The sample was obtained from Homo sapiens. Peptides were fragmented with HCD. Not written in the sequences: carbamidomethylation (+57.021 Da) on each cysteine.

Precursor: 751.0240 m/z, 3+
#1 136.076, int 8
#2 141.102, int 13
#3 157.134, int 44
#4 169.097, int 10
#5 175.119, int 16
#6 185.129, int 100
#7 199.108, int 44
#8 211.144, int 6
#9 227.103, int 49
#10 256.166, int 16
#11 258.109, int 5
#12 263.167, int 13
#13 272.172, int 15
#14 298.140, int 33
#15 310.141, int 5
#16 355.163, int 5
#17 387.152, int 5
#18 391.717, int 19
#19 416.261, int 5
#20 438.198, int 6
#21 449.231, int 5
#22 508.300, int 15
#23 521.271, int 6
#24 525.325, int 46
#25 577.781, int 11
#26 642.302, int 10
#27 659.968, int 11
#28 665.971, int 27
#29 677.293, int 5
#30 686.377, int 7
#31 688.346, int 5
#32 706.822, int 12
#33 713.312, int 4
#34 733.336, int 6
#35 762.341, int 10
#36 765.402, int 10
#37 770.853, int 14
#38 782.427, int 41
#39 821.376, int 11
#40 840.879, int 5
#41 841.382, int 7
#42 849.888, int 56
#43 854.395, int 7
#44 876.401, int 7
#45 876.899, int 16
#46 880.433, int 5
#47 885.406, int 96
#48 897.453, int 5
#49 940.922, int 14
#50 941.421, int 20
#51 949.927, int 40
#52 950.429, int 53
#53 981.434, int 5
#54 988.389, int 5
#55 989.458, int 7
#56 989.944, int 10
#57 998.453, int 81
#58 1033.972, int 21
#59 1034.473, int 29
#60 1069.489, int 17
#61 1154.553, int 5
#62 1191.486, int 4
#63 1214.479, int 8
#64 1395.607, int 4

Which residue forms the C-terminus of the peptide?
R, arginine.

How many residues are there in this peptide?
20 residues long.

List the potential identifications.
LAAPEAGTQEEQEDQEPRPR
Match confidence: 99%

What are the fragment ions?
{"141.10": "int AP-28", "157.13": "a2", "169.10": "int AP", "175.12": "y1", "185.13": "b2", "199.11": "int PE-28", "227.10": "int PE", "256.17": "b3", "258.11": "int QE", "263.17": "y4^2", "272.17": "y2", "298.14": "int APE", "355.16": "int QEP", "387.15": "int QEE", "391.72": "y6^2", "449.23": "y7^2", "508.30": "y4-17", "525.33": "y4", "577.78": "y9^2", "642.30": "y10^2", "665.97": "y17^3", "706.82": "y11^2", "762.34": "y12-17^2", "765.40": "y6-17", "770.85": "y12^2", "782.43": "y6", "821.38": "y13^2", "840.88": "y14-18^2", "841.38": "y14-17^2", "849.89": "y14^2", "876.40": "y15-18^2", "876.90": "y15-17^2", "880.43": "y7-17", "885.41": "y15^2", "897.45": "y7", "940.92": "y16-18^2", "941.42": "y16-17^2", "949.93": "y16^2", "950.43": "y16^2 M+1", "989.46": "y17-18^2", "989.94": "y17-17^2", "998.45": "y17^2", "1033.97": "y18^2", "1034.47": "y18^2 M+1", "1069.49": "y19^2", "1154.55": "y9", "1395.61": "y11-17"}